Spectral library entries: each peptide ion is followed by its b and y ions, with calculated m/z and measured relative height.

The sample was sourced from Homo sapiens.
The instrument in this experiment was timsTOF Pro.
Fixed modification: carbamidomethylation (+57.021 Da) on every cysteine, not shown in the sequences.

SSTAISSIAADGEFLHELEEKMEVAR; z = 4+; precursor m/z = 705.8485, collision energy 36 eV
276.119|37 <b3>,460.240|62 <b5>,605.308|47 <y5>,685.840|65 <y11²⁺>,733.403|48 <y6>,742.382|80 <y12²⁺>,862.445|50 <y7>,908.949|66 <y15²⁺>,966.462|34 <y16²⁺>,991.488|20 <y8>,
1001.981|100 <y17²⁺>,1004.490|37 <b11>,1037.499|91 <y18²⁺>,1094.041|8 <y19²⁺>,1104.572|27 <y9>,1137.557|47 <y20²⁺>,1181.073|69 <y21²⁺>,1483.757|22 <y12>

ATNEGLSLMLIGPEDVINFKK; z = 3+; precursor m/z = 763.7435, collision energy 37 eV
287.135|62 <b3>,416.178|58 <b4>,422.276|32 <y3>,536.319|50 <y4>,545.301|100 <y9²⁺>,573.811|71 <y10²⁺>,586.283|56 <b6>,630.353|77 <y11²⁺>,649.403|77 <y5>,673.315|33 <b7>,
686.895|85 <y12²⁺>,748.472|27 <y6>,752.416|47 <y13²⁺>,786.399|64 <b8>,852.474|91 <y15²⁺>,863.499|29 <y7>,937.526|47 <y17²⁺>,992.541|28 <y8>,1002.048|57 <y18²⁺>,1030.524|39 <b10>,
1059.069|64 <y19²⁺>,1089.594|16 <y9>,1146.615|36 <y10>,1259.699|66 <y11>,1372.783|24 <y12>

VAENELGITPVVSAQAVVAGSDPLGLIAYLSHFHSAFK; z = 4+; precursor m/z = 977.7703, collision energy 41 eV
452.250|47 <y4>,543.241|23 <b5>,589.309|38 <y5>,656.325|39 <b6>,826.430|45 <b8>,900.993|26 <y16²⁺>,927.478|32 <b9>,1030.534|47 <y19²⁺>,1066.052|22 <y20²⁺>,1115.586|51 <y21²⁺>,
1165.121|100 <y22²⁺>,1343.703|48 <y26²⁺>

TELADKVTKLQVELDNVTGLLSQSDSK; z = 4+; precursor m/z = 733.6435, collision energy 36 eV
231.098|68 <b2>,379.208|38 <b7²⁺>,436.204|34 <y4>,439.235|85 <y8²⁺>,518.269|65 <y10²⁺>,564.262|34 <y5>,614.351|6 <b11²⁺>,651.294|78 <y6>,658.341|38 <b6>,728.406|37 <b13²⁺>,
757.409|90 <b7>,764.378|77 <y7>,784.948|38 <b14²⁺>,842.462|85 <b15²⁺>,858.457|36 <b8>,877.463|41 <y8>,899.483|64 <b16²⁺>,934.484|52 <y9>,986.552|40 <b9>,999.541|16 <b18²⁺>,
1028.052|100 <b19²⁺>,1035.532|51 <y10>

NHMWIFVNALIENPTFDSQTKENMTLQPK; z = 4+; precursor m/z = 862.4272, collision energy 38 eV
252.109|100 <b2>,383.150|74 <b3>,415.194|72 <b6²⁺>,464.729|86 <b7²⁺>,521.750|73 <b8²⁺>,670.353|60 <b11²⁺>,682.313|34 <b5>,734.874|49 <b12²⁺>,829.381|43 <b6>,840.422|57 <b14²⁺>,
928.450|23 <b7>,932.959|65 <y16²⁺>,1054.502|47 <y18²⁺>,1111.044|63 <y19²⁺>,1226.614|27 <b10>,1519.742|40 <y13>

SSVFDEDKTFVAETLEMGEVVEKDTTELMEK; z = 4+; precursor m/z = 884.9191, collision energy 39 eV
407.196|55 <y3>,421.208|66 <b4>,520.280|62 <y4>,536.235|38 <b5>,649.323|69 <y5>,661.829|78 <y11²⁺>,711.363|73 <y12²⁺>,778.859|81 <b14²⁺>,804.395|100 <y14²⁺>,835.401|48 <b15²⁺>,
869.916|56 <y15²⁺>,899.923|45 <b16²⁺>,908.400|44 <b8>,934.437|54 <y16²⁺>,990.979|52 <y17²⁺>,1009.447|40 <b9>,1041.503|43 <y18²⁺>,1141.543|66 <y20²⁺>,1156.516|48 <b10>,1157.543|27 <b21²⁺>,
1191.077|60 <y21²⁺>,1223.582|27 <y10>,1322.651|13 <y11>,1326.621|36 <b12>

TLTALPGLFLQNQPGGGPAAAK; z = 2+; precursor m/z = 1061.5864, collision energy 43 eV
316.187|23 <b3>,387.224|74 <b4>,457.277|5 <y5>,500.308|100 <b5>,514.298|47 <y6>,597.361|11 <b6>,725.394|29 <y9>,767.466|41 <b8>,914.535|26 <b9>,967.496|20 <y11>,
1027.619|24 <b10>,1095.554|23 <y12>,1397.779|29 <b13>,1551.853|5 <b15>

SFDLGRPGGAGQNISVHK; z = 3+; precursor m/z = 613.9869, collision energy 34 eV
284.172|59 <y2>,350.135|65 <b3>,470.272|65 <y4>,583.356|67 <y5>,629.302|65 <b13²⁺>,660.860|54 <y13²⁺>,676.341|14 <b6>,689.371|59 <y14²⁺>,697.399|67 <y6>,729.360|37 <b15²⁺>,
745.913|100 <y15²⁺>,803.426|93 <y16²⁺>,876.961|91 <y17²⁺>,882.479|7 <y8>,953.516|15 <y9>,1015.496|38 <b11>,1067.559|25 <y11>,1143.554|35 <b12>,1164.612|40 <y12>,1257.597|30 <b13>

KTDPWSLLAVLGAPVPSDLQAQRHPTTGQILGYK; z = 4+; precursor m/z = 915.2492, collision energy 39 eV
367.198|33 <y3>,506.777|100 <b9²⁺>,556.311|61 <b10²⁺>,612.853|59 <b11²⁺>,641.364|45 <b12²⁺>,676.882|57 <b13²⁺>,715.341|33 <b6>,778.446|17 <y7>,828.425|39 <b7>,963.513|37 <y17²⁺>,
1012.546|65 <b9>,1055.556|89 <y19²⁺>,1111.615|28 <b10>,1153.616|61 <y21²⁺>,1189.135|63 <y22²⁺>,1217.646|56 <y23²⁺>,1224.699|33 <b11>,1274.188|48 <y24²⁺>,1352.757|31 <b13>

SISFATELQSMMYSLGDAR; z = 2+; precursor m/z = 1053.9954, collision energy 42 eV
361.183|80 <y3>,418.204|70 <y4>,618.321|80 <y6>,781.384|100 <y7>,849.435|43 <b8>,912.424|77 <y8>,977.494|72 <b9>,1130.497|47 <y10>,1258.555|22 <y11>,1326.607|23 <b12>,
1601.730|57 <y14>

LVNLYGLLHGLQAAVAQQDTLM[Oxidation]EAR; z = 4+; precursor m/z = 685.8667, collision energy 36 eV
327.203|71 <b3>,440.287|68 <b4>,522.234|100 <y4>,603.350|42 <b5>,635.318|94 <y5>,639.311|74 <y11²⁺>,660.372|75 <b6>,696.904|99 <b13²⁺>,710.348|91 <y13²⁺>,736.366|22 <y6>,
851.393|74 <y7>,859.431|13 <y16²⁺>,979.451|63 <y8>,1178.547|20 <y10>,1283.670|9 <b24²⁺>

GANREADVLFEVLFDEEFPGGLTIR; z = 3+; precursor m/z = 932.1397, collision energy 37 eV
357.219|100 <y7²⁺>,389.251|35 <y3>,537.272|67 <b10²⁺>,559.356|52 <y5>,599.290|34 <b6>,601.794|60 <b11²⁺>,616.378|48 <y6>,651.328|59 <b12²⁺>,707.870|61 <b13²⁺>,713.430|56 <y7>,
747.385|85 <y13²⁺>,796.920|37 <y14²⁺>,813.385|32 <b8>,860.499|87 <y8>,903.439|36 <b16²⁺>,926.469|39 <b9>,967.960|58 <b17²⁺>,989.541|35 <y9>,991.517|66 <y17²⁺>,1041.051|61 <y18²⁺>,
1041.494|89 <b18²⁺>,1118.531|53 <b20²⁺>,1118.584|23 <y10>,1202.580|27 <b11>,1203.584|50 <b22²⁺>,1233.611|37 <y11>,1301.648|71 <b12>,1414.733|25 <b13>,1493.763|25 <y13>

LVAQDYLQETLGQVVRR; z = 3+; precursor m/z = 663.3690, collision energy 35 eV
213.160|60 <b2>,284.197|52 <b3>,414.264|33 <y7²⁺>,464.788|40 <y8²⁺>,529.357|32 <y4>,593.339|47 <y10²⁺>,649.881|63 <y11²⁺>,731.412|46 <y12²⁺>,788.926|71 <y13²⁺>,827.521|14 <y7>,
852.955|47 <y14²⁺>,888.474|100 <y15²⁺>,928.569|14 <y8>,938.008|36 <y16²⁺>,1057.611|26 <y9>